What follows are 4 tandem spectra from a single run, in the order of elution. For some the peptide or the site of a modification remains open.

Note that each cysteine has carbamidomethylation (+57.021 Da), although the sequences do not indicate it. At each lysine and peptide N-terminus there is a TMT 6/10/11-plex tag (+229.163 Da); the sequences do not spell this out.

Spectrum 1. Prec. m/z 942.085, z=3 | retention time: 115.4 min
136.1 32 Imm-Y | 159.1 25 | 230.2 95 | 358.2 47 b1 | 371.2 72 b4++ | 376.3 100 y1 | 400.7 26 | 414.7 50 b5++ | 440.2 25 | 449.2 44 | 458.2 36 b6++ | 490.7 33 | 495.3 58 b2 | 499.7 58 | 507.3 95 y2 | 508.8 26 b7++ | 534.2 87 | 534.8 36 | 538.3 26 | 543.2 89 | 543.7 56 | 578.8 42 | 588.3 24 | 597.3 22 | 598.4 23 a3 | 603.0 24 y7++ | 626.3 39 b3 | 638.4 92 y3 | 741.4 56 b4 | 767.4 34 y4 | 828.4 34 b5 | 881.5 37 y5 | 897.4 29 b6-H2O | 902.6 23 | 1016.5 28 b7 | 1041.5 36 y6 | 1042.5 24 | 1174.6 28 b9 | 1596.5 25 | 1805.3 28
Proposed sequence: QHMDSSTSAASSSNYCNQ[+0.9840]MMK
How sure: 90%
Not ruled out: QHMDSSTSAASSSNYCN[+0.9840]QMMK, 10%
The doubt is over which residue is modified.
Matched intensity: 55%; Backbone bonds with an ion: 15 of 20; From protein: Ribonuclease pancreatic (RNASE1, P61823); Observed mass: 2823.233 Da

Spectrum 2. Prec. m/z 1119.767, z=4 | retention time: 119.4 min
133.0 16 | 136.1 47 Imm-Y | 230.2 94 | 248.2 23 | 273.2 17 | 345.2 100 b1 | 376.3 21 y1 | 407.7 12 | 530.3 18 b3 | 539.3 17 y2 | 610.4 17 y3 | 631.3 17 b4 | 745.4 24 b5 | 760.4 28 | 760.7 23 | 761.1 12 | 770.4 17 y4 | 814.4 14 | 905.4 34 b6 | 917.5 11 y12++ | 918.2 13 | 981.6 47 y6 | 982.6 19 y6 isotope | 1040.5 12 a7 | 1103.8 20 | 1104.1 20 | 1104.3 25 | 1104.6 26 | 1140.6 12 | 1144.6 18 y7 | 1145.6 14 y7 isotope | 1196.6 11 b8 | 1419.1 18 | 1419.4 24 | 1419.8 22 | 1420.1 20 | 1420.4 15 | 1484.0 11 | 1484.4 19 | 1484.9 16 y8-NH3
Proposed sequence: N[+0.9840]GQTNCYQSYSTM[+15.9949]SITDCRETGSSKYPNCAYK
How sure: 90%
Not ruled out: none
Matched intensity: 49%; Backbone bonds with an ion: 13 of 31; From protein: Ribonuclease pancreatic (RNASE1, P61823); Observed mass: 4475.039 Da

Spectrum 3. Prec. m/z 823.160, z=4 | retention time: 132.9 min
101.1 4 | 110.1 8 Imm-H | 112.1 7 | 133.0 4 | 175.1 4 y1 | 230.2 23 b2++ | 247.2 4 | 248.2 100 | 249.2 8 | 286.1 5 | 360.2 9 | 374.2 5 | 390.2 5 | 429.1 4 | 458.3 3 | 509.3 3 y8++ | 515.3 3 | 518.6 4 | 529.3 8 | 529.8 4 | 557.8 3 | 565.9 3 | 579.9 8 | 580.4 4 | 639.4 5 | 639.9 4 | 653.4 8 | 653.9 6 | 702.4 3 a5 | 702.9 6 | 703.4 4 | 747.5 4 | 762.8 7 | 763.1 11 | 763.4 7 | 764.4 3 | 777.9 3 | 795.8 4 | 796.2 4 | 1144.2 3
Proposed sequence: QTDVGITHFRSGM[+15.9949]SHEEDQLIPN[+0.9840]LYR
How sure: 25%
Not ruled out: NDANTNSAFWDSLHLDDATKESSHR, 10%; QTDVGITHFRSGM[+15.9949]SHEEDQLIPNLYR picked at isotope +1, 5%
Observed mass: 3288.611 Da

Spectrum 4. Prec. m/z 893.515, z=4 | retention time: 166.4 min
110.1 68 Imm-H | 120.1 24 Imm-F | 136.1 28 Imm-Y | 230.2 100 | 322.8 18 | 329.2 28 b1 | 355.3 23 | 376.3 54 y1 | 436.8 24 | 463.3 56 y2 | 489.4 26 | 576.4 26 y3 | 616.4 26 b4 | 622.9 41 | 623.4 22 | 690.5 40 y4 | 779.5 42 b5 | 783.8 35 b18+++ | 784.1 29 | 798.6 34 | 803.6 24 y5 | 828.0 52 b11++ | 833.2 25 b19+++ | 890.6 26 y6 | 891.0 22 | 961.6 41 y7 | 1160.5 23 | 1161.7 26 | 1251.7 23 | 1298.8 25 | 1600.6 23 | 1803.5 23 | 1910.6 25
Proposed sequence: VVTSYPNAVHKPPSGIENFLASLNLSK picked at isotope +1
How sure: 95%
Not ruled out: none
Matched intensity: 54%; Backbone bonds with an ion: 13 of 26; From protein: 5'-3' exoribonuclease 1 (Xrn1, P97789); Observed mass: 3570.031 Da (M+1 peak)

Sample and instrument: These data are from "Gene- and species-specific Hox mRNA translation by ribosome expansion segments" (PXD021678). Sample from Mus musculus. The study asks how a stem-loop in the 5' UTR of mouse Hoxa9 mRNA recruits ribosomes through rRNA expansion segment ES9S. RNA-protein complexes were pulled down with 4xS1m-aptamer fusion RNAs (Hoxa9 elements P3 and P4 in C3H/10T1/2 cell lysate; Hoxa9 IRES180 and an unrelated viral IRES in E11.5 embryo lysate) against an aptamer-only control, and quantified by TMT 6plex. Sample details: strain: FVB; material: embryo lysate; time: embryonic day 11.5; extract: 4xS1m aptamer RNA pulldown, RNase A eluate. Cleavage enzyme: trypsin. Spectra from LTQ Orbitrap Elite, fragmentation method HCD. Low-resolution MS/MS; allow 0.5 m/z on fragment masses.